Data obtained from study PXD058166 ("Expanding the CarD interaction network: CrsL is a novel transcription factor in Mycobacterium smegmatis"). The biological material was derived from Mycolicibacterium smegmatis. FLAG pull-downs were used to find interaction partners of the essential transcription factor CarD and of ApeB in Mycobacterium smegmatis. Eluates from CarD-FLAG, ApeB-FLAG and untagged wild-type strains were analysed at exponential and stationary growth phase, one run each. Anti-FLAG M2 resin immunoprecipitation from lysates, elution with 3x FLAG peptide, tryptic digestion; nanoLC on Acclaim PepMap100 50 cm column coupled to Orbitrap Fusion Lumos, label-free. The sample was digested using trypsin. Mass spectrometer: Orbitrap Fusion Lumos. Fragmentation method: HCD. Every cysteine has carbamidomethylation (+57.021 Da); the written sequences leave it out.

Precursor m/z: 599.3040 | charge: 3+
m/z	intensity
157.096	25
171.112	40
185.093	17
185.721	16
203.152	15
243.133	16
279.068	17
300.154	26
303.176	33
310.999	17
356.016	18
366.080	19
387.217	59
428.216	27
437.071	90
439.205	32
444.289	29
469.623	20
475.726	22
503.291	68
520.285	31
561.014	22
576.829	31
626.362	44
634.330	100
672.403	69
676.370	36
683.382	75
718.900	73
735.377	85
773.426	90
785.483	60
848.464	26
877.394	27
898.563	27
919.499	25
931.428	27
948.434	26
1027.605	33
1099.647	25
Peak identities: a2 at 157.10, b2 at 185.09, y3 at 303.18, b5 at 428.22, y5 at 503.29, y6 at 634.33, y7 at 735.38, y8 at 848.46, b9 at 877.39, y9 at 919.50, b10 at 948.43
Sequence: SPSGVSSFQALTMSLAGR (90%)
Chemical formula: C76H126N22O26S
Theoretical neutral mass: 1794.8934 Da
Mass error: -1.8 ppm
Share of listed intensity explained: 30%
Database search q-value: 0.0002
From protein: Amino acid carrier protein (MSMEG_1052, A0QRB1)
Protein positions: 53-70
Protein's organism: Mycolicibacterium smegmatis
Measured neutral mass: 1794.890 Da
Order taken from the database: S1-P2, S3-V5, S6-Q9, S14-L15, A16-R18
Likely interfering peptide: VAELLEVVGLR [z=2] - b2 at 171.11, b3 at 300.15, y4 at 444.29, y6 at 672.40, y7 at 785.48, y8 at 898.56, y9 at 1027.61